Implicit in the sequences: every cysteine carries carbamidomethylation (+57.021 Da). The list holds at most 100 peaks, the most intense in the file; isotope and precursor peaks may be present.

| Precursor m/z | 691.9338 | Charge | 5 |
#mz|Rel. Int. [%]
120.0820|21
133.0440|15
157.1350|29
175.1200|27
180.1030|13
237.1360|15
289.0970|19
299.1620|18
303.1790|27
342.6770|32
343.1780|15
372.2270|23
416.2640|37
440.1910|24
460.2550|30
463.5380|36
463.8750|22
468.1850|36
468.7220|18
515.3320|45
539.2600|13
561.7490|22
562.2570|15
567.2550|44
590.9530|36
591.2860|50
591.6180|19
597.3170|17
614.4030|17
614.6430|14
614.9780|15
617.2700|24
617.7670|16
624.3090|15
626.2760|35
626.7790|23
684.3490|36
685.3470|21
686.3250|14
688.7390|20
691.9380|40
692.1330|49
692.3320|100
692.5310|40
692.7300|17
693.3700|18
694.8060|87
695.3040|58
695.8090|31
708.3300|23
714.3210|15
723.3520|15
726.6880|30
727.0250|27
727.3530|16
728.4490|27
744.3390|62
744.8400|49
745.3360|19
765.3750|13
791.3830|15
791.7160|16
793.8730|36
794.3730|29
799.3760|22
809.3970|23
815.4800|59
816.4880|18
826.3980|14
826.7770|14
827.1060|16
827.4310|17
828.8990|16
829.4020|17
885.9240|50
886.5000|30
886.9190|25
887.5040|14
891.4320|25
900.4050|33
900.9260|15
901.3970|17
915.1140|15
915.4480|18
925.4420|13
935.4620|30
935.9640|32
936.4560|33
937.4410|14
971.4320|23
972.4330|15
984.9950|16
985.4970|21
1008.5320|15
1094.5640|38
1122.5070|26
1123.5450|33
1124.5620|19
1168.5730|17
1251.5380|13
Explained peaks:
- precursor^5 2nd isotope, 692.3320
- y12^2, 694.8060
- y13^2, 744.3390
- y12^2 isotope, 695.3040
- b16^2, 885.9240
- b16^3 isotope, 591.2860
- precursor^5 isotope, 692.1330
- y13^2 isotope, 744.8400
- b5, 567.2550
- precursor^5, 691.9380
- precursor^5 3rd isotope, 692.5310
- b20-NH3^2, 1094.5640
- y6, 684.3490
- b4, 468.1850
- y14^2, 793.8730
- b16^3, 590.9530
- y12^3, 463.5380
- y11^2, 626.2760
- y30^3, 1123.5450
- b8, 900.4050
- b17^2 isotope, 935.9640
- y6^2, 342.6770
- y12^2 2nd isotope, 695.8090
- b17^2, 935.4620
- y19^3, 726.6880
- y4, 460.2550
- y14^2 isotope, 794.3730
- y19^3 isotope, 727.0250
- y1, 175.1200
- y10, 1122.5070
- y16-H2O^2, 891.4320
- y11-H2O^2, 617.2700
- a4, 440.1910
- b9, 971.4320
- y11^2 isotope, 626.7790
- b13^2, 708.3300
- y10^2, 561.7490
- y12^3 isotope, 463.8750
- y7, 799.3760
- immonium F, 120.0820
- b18^2 isotope, 985.4970
- y6 isotope, 685.3470
- y13^2 2nd isotope, 745.3360
- b16^3 2nd isotope, 591.6180
- y8^2, 468.7220
- y5^2, 299.1620
- y5, 597.3170
- b15^2 isotope, 829.4020
- y11-H2O^2 isotope, 617.7670
- b18^2, 984.9950
- b15^2, 828.8990
- y21^3 isotope, 791.7160
- y19^3 2nd isotope, 727.3530
- y21^3, 791.3830
- b9 isotope, 972.4330
- internal-HV, 237.1360
- b6, 714.3210
- y6^2 isotope, 343.1780
- a6, 686.3250
- a5, 539.2600
- y11, 1251.5380
Sequence: SENHVFADAIGHHIQNVVVHEGEHDSHGS[Formyl]IR
How sure: probable
Monoisotopic mass: 3454.6151 Da
Intensity explained: 69%
Bonds covered: 22 of 30
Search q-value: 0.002
Stretches of unproven order: E2-H4, A7-D8, G11-H12, I14-Q15, G22-E23, G28-I30

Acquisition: The sample under study is from Arabidopsis thaliana. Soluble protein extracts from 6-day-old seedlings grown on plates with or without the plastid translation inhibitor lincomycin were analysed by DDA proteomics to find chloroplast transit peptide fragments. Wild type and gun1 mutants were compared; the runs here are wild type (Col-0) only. The sample: strain: Col-0; genotype: wild type; material: seedlings (cotyledons); treatment: lincomycin; time: 6 days after sowing; extract: soluble protein fraction. Digestion enzyme: trypsin. The measurements were made on Q Exactive.